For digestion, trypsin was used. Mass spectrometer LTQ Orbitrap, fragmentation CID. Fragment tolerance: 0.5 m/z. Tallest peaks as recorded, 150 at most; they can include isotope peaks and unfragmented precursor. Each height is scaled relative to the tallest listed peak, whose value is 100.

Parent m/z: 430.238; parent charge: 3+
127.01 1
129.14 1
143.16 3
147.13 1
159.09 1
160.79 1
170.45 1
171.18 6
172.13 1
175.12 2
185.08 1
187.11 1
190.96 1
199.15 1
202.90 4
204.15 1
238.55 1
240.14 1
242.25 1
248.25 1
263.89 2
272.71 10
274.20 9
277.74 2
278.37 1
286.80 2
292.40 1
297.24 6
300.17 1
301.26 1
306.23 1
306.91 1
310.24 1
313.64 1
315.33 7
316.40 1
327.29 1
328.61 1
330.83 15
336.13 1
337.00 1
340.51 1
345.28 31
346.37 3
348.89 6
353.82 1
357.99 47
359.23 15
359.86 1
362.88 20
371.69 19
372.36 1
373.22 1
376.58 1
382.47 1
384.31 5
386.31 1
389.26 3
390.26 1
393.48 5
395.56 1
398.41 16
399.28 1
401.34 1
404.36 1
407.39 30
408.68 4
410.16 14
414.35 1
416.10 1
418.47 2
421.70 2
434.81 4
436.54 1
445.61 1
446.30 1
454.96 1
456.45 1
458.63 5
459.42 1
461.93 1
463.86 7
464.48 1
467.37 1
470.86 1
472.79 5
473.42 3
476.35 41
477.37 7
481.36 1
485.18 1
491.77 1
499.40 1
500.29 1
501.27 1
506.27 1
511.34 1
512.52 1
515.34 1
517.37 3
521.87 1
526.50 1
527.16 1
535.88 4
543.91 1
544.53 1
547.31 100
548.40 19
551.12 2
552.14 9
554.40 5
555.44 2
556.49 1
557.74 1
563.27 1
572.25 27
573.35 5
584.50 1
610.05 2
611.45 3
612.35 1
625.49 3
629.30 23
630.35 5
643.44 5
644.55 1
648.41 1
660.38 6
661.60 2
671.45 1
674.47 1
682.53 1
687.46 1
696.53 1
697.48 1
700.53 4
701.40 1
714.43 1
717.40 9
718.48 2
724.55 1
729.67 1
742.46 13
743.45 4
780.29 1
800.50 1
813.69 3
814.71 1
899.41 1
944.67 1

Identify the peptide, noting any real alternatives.
ADKGTVGIAMPTK
Confidence in the match: near certain

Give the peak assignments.
y3 at 345.28, y4 at 476.35, y5 at 547.31, y5 2+ at 274.20, y6 at 660.38, y6 2+ at 330.83, y7 at 717.40, y8 2+ at 408.68, y11 2+ at 552.14, b6 at 572.25, b6 2+ at 286.80, b7 at 629.30, b8 at 742.46, b8 2+ at 371.69, b9 2+ at 407.39, b10 2+ at 472.79, b3-H2O at 297.24, b9-H2O 2+ at 398.41, y4 isotope at 477.37, y5 isotope at 548.40, b6 isotope at 573.35, b7 isotope at 630.35, y7 isotope at 718.48, b8 isotope at 743.45

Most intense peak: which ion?
What appears at m/z 547.31 is y5, namely the last 5 residues (AMPTK), charge 1+.

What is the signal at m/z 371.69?
Peak m/z 371.69 -> b8 2+: the first 8 residues (ADKGTVGI), charge 2+.

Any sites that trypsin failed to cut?
1: after K3.

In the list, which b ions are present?
b6, b7, b8, b9 and b10.